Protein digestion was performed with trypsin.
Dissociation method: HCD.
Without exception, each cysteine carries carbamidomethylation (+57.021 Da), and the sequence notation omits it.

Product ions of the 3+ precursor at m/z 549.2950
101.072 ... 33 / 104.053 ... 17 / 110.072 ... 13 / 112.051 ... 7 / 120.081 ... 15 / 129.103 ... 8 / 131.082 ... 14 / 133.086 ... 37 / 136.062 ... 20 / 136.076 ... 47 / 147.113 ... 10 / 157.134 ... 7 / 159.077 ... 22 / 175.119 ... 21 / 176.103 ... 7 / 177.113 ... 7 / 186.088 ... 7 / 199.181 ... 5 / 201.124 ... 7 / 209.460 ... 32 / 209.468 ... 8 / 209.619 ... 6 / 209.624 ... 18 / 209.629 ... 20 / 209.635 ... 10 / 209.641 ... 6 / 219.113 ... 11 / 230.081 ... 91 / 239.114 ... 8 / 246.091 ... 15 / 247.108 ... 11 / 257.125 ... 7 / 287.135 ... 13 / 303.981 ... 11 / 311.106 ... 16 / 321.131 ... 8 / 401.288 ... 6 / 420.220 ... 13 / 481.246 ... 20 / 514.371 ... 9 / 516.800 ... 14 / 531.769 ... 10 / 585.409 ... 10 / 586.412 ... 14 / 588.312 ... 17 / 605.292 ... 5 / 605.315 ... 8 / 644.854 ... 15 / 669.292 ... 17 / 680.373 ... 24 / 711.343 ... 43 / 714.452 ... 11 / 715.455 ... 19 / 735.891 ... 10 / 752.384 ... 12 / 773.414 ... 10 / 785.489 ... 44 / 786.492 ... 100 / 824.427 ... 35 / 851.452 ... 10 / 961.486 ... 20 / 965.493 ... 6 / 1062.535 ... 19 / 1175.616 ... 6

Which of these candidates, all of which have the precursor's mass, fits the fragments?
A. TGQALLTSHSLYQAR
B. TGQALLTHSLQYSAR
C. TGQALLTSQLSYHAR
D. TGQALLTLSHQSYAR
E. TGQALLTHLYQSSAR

The peptide is TGQALLTHLYQSSAR (E). Series b and y, matched ions: 11 for A, 12 for B, 11 for C, 11 for D and 14 for E.

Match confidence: 99%
What each peak is: imm(Y) at 136.076 | y6 at 711.343 | y7 at 824.427 | imm(Q) at 101.072 | y12(2+) at 680.373 | b2 at 159.077 | y1 at 175.119 | y8(2+) at 481.246 | y8 at 961.486 | y9 at 1062.535 | y10(2+) at 588.312 | y11(2+) at 644.854 | a2 at 131.082 | y4 at 420.220 | b3 at 287.135 | imm(H) at 110.072 | y9(2+) at 531.769 | y13-NH3(2+) at 735.891 | b11-NH3(2+) at 605.315 | internal GQA at 257.125 | y10 at 1175.616